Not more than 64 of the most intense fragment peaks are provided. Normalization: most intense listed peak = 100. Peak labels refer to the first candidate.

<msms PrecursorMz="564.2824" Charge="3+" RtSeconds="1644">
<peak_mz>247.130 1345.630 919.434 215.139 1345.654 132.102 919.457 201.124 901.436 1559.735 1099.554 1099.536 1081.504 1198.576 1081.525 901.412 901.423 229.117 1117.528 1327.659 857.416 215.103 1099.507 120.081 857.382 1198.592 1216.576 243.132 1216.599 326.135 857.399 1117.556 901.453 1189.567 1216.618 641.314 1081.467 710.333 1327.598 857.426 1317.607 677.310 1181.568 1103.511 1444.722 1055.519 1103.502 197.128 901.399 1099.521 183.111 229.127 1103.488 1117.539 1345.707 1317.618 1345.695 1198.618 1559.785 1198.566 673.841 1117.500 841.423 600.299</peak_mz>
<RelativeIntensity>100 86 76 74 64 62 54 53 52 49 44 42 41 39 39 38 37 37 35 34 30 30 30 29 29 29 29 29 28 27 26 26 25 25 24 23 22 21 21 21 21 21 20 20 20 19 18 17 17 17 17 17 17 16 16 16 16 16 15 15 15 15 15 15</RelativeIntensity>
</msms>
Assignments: y1 = 132.102, y2 = 247.130, y10 = 1099.554, b2 = 243.132, b8 = 919.434, b10 = 1117.528, b11 = 1216.599, b12 = 1345.630, b13 = 1444.722, b14 = 1559.735, y2-H2O = 229.117, b8-H2O = 901.412, b10-H2O = 1099.521, b11-H2O = 1198.592, b11-NH3 2+ = 600.299, a2 = 215.139, internal PTVEVD = 641.314, F immonium = 120.081
First choice: EIFDSRGNPTVEVDL
Match confidence: 0.99
Other contenders: n/a
Mods: none
Molecular formula: C73H115N19O27
Precursor mass error: +2.6 ppm
Matched intensity: 40%
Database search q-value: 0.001
Protein match: Alpha-enolase (ENO1, P06733)
Protein's organism: Homo sapiens

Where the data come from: Sample organism: Homo sapiens. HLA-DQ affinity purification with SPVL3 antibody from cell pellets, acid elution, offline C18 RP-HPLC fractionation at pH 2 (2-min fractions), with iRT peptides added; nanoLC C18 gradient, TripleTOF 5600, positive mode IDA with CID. Sample conditions: run type: fraction series; strain: IHW09090; material: HLA-homozygous B lymphoblastoid cells; medium: RPMI with 15% fetal bovine serum and sodium pyruvate; extract: HLA-DQ-bound peptides (SPVL3 antibody affinity eluate); fraction: RP-HPLC fraction 22. Note that the peptides were measured with no protease digestion. Acquisition instrument: TripleTOF 5600.